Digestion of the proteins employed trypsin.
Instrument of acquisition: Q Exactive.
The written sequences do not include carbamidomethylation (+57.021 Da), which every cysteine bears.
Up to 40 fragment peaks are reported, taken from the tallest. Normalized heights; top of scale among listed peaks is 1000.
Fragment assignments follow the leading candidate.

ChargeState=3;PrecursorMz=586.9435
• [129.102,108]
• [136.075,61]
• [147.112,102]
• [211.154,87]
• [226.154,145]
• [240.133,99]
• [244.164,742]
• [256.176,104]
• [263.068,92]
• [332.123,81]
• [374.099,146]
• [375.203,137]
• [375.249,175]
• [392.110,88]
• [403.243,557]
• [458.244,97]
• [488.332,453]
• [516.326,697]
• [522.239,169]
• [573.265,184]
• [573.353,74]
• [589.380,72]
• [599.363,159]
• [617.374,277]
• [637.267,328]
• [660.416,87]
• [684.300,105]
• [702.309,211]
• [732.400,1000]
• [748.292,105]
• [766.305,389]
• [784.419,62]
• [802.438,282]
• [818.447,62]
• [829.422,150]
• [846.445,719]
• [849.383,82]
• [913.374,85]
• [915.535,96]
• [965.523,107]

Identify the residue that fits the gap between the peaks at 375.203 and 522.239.
Gap of 147.036 observed, consistent with residue mass 147.035 for methionine (M) with oxidation.

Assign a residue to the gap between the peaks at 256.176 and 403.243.
The interval measures 147.067 and matches phenylalanine (F), residue mass 147.068.

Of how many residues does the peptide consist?
14 amino acid residues.

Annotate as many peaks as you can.
147.11	y1
244.16	y2
375.20	y3
522.24	y4
637.27	y5
766.31	y6
913.37	y7
256.18	b2
403.24	b3
516.33	b4
617.37	b5
732.40	b6
846.45	b7
129.10	y1-H2O
226.15	y2-H2O
458.24	y4-CH4SO
573.27	y5-CH4SO
702.31	y6-CH4SO
748.29	y6-H2O
849.38	y7-CH4SO
599.36	b5-H2O
829.42	b7-NH3
684.30	b11-NH3 2+
375.25	a3
488.33	a4
589.38	a5
818.45	a7
263.07	internal DM(ox)
374.10	internal EDM(ox)-H2O
392.11	internal EDM(ox)

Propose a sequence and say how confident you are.
RVFITDNFEDM(ox)MPK
Posterior probability: 0.90
Not ruled out: RVFITDNFEDMM(ox)PK [0.10]
Too few site-determining ions to place the modification firmly.

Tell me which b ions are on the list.
b2, b3, b4, b5, b6 and b7.

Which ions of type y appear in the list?
y1, y2, y3, y4, y5, y6 and y7.